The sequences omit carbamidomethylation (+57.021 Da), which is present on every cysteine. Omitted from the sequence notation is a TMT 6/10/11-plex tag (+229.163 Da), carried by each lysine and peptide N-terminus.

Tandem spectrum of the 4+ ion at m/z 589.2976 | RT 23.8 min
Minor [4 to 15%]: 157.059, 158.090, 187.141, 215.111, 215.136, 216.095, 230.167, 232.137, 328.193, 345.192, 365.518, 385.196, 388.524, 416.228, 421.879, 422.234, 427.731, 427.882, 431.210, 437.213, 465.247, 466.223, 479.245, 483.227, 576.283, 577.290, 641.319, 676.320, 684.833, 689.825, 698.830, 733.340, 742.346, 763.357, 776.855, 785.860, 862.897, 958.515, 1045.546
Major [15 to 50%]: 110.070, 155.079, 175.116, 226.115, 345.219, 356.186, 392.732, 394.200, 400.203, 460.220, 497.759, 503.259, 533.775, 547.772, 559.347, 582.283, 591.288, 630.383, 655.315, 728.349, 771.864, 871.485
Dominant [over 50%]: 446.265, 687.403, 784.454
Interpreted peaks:
| m/z | ion |
|---|---|
| 110.070 | immonium H |
| 155.079 | internal PG |
| 158.090 | y1-NH3 |
| 175.116 | y1 |
| 187.141 | internal LT-CO |
| 215.111 | y2-NH3 |
| 215.136 | internal LT |
| 216.095 | internal SQ |
| 226.115 | internal PGA |
| 230.167 | whole tag |
| 232.137 | y2 |
| 328.193 | y3-NH3 |
| 345.192 | b1 |
| 345.219 | y3 |
| 365.518 | b9^3+ |
| 392.732 | y8^2+ |
| 416.228 | b2 |
| 427.731 | y9-NH3^2+ |
| 437.213 | b11^3+ |
| 446.265 | y4 |
| 466.223 | b12^3+ |
| 479.245 | b8^2+ |
| 503.259 | b3 |
| 547.772 | b9^2+ |
| 559.347 | y5 |
| 582.283 | b10-H2O^2+ |
| 591.288 | b10^2+ |
| 630.383 | y6 |
| 655.315 | b11^2+ |
| 687.403 | y7 |
| 689.825 | b12-H2O^2+ |
| 698.830 | b12^2+ |
| 733.340 | b13-H2O^2+ |
| 742.346 | b13^2+ |
| 776.855 | b14-H2O^2+ |
| 784.454 | y8 |
| 785.860 | b14^2+ |
| 862.897 | b16^2+ |
| 871.485 | y9 |
| 958.515 | y10 |
| 1045.546 | y11 |
Top candidate: DASPGRGSHSQSSSPGALTLGR
Posterior probability: 99%
Also possible: nothing close
Modifications: only the fixed ones | Calculated mass: 2353.1937 Da | Error: -13.8 ppm | Explained intensity: 74% | Bond coverage: 17 of 21 | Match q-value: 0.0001 | Protein: Synapsin-1 (Syn1, O88935) | Position in protein: 425-446 | Species: Mus musculus

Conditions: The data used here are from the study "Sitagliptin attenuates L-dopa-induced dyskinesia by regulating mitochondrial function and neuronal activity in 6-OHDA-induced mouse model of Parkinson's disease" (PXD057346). The sample was sourced from Mus musculus. Peptides were generated by digestion with trypsin. Instrument and fragmentation method: Orbitrap Exploris 240, HCD.